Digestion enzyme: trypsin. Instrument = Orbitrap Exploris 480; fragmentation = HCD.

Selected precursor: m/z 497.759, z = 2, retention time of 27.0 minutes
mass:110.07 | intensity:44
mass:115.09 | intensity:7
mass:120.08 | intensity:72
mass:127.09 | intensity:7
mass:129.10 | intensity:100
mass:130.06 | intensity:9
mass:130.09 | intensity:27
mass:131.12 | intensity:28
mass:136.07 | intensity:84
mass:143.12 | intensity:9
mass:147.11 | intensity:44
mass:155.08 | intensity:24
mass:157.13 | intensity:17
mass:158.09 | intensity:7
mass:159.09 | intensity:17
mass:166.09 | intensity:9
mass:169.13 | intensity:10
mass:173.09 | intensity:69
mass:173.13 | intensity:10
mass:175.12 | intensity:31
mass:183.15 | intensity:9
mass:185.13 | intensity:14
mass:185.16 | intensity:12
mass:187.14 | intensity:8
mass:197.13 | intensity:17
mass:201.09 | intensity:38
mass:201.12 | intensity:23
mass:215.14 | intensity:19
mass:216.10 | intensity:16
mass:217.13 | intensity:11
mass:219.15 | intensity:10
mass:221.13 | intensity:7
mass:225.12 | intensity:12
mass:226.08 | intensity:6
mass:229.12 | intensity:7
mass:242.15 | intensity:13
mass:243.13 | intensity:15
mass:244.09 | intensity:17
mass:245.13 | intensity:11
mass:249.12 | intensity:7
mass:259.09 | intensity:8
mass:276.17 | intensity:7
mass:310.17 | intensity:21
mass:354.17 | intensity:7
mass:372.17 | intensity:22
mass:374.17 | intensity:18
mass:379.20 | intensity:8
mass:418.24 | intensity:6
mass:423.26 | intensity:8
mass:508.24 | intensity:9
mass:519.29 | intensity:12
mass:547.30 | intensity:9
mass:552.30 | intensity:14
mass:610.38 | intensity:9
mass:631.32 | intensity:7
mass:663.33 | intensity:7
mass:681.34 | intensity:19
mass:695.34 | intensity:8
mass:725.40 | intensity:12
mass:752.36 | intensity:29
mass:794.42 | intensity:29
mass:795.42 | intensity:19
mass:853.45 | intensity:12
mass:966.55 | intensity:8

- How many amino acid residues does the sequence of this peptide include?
  8 residues in total.

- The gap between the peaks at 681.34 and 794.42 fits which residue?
  The step is 113.08; leucine or isoleucine (L/I) has residue mass 113.08 and matches it.

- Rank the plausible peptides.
  * AELEELYK, 99%

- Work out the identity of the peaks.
  129.10 y1-H2O, 130.09 y1-NH3, 136.07 immonium Y, 147.11 y1, 173.09 a2, 201.09 b2, 310.17 y2, 354.17 internal ELE-H2O, 372.17 internal ELE, 423.26 y3, 552.30 y4, 663.33 y5-H2O, 681.34 y5, 794.42 y6

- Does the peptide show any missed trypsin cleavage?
  It has none.

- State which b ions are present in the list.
  b2.

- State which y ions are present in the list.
  y1, y2, y3, y4, y5 and y6.

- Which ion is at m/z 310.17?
  m/z 310.17 = y2; the last 2 residues (YK), charge 1+.